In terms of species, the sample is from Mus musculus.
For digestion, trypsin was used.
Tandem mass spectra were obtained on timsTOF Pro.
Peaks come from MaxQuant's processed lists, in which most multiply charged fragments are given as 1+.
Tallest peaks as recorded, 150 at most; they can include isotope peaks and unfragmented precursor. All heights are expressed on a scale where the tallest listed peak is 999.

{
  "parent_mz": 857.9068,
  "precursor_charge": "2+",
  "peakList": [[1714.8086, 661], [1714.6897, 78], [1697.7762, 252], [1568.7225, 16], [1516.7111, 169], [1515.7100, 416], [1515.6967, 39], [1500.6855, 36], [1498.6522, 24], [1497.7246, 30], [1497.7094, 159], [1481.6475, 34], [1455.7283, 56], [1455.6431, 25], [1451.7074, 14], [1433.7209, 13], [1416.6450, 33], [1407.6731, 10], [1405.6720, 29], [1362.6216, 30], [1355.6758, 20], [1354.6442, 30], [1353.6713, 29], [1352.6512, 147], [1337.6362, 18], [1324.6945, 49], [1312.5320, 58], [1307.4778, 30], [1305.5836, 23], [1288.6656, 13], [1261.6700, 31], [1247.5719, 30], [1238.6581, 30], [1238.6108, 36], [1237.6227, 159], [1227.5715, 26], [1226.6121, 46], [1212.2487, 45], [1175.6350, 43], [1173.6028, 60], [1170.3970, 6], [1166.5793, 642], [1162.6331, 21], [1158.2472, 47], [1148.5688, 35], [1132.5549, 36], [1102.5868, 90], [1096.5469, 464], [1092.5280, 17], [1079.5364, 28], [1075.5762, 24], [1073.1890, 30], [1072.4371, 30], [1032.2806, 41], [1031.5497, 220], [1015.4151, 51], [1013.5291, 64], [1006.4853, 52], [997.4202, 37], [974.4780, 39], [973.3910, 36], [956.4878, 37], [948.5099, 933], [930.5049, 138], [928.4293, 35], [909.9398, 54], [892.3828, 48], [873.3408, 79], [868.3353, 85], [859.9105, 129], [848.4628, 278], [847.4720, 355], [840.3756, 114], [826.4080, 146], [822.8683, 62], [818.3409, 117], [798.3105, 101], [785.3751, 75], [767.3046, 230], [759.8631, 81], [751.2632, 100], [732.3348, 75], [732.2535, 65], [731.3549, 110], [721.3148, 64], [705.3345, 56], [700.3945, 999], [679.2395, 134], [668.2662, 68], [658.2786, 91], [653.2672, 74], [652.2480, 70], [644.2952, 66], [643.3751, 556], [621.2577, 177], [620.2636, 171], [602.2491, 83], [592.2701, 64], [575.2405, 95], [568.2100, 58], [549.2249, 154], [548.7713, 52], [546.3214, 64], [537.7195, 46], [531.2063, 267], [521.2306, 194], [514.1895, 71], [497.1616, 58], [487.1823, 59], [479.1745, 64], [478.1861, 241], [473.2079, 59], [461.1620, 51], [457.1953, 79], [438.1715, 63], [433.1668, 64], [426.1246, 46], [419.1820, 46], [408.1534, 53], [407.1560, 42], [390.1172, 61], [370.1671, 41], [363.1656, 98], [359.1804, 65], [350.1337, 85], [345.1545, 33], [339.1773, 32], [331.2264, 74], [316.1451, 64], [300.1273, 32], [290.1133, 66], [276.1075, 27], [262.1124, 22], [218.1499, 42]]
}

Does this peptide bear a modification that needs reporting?
Yes (oxidation on M7).

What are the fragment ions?
218.1499 = y2 +AK, 331.2264 = y3 +I, 546.3214 = y5 +SQ, 643.3751 = y6 +P, 700.3945 = y7 +G, 847.4720 = y8 +F, 948.5099 = y9 +T, 1166.5793 = y11 +AM(ox), 1237.6227 = y12 +A, 1352.6512 = y13 +D, 1515.7100 = y14 +Y, 363.1656 = b3 +AQY, 478.1861 = b4 +D, 549.2249 = b5 +A, 620.2636 = b6 +A, 767.3046 = b7 +M(ox), 868.3353 = b8 +T, 1015.4151 = b9 +F, 1072.4371 = b10 +G, 1568.7225 = b15, 930.5049 = y9-H2O, 1031.5497 = y10-CH4SO, 1102.5868 = y11-CH4SO, 1148.5688 = y11-H2O, 1451.7074 = y14-CH4SO, 1497.7094 = y14-H2O, 345.1545 = b3-H2O, 461.1620 = b4-NH3, 602.2491 = b6-H2O, 997.4202 = b9-H2O, 521.2306 = a5, 592.2701 = a6, 1714.8086 = parent, 290.1133 = internal AAM(ox), 350.1337 = internal YDA, 407.1560 = internal QYD, 1516.7111 = y14 13C

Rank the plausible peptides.
1. AQYDAAM(ox)TFGPSQIAK | secure

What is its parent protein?
Arylsulfatase A (Arsa, P50428), residues 463 to 478.

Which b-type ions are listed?
b3, b4, b5, b6, b7, b8, b9, b10 and b15.

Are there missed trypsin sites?
There are none.